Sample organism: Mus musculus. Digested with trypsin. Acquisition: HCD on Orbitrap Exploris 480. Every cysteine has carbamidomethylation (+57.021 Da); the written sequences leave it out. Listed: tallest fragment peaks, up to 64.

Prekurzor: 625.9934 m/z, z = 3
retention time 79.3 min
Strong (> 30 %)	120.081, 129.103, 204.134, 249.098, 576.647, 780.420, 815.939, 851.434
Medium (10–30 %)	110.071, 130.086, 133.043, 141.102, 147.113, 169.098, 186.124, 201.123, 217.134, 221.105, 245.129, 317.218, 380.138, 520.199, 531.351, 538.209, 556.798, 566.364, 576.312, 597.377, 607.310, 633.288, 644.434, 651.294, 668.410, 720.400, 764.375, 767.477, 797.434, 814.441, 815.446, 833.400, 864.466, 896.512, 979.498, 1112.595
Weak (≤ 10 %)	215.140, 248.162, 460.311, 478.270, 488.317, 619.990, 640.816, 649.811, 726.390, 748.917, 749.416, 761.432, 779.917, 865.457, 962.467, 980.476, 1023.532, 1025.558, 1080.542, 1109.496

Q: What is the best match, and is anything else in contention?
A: [Gln->pyro-Glu]-QHMGTLLSEEVAHVLTK (99%)

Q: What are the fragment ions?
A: y1-H2O (129.103), b2 (249.098), y13^2 (720.400), y1 (147.113), y6 (668.410), y10 (1112.595), b6 (651.294), immonium H (110.071), a2 (221.105), y1-NH3 (130.086), b7 (764.375), y7 (767.477), y5 (597.377), b6-H2O (633.288), b5 (538.209), b8-H2O (833.400), y15^2 (814.441), y10^2 (556.798), b3 (380.138), b5-H2O (520.199), y8 (896.512), y9 (1025.558), b10 (1109.496), y14^2 isotope (749.416), precursor-H2O^3 (619.990), y2 (248.162), y14^2 (748.917), y4 (460.311)

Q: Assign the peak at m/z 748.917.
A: m/z 748.917 is identified as y14^2, representing the last 14 residues (GTLLSEEVAHVLTK), charge 2+.

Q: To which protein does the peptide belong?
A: Interferon-induced very large GTPase 1 (Gvin1, Q80SU7), residues 782 to 798.

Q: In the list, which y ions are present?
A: y1, y2, y4, y5, y6, y7, y8, y9, y10, y13, y14 and y15.

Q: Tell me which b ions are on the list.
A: b2, b3, b5, b6, b7 and b10.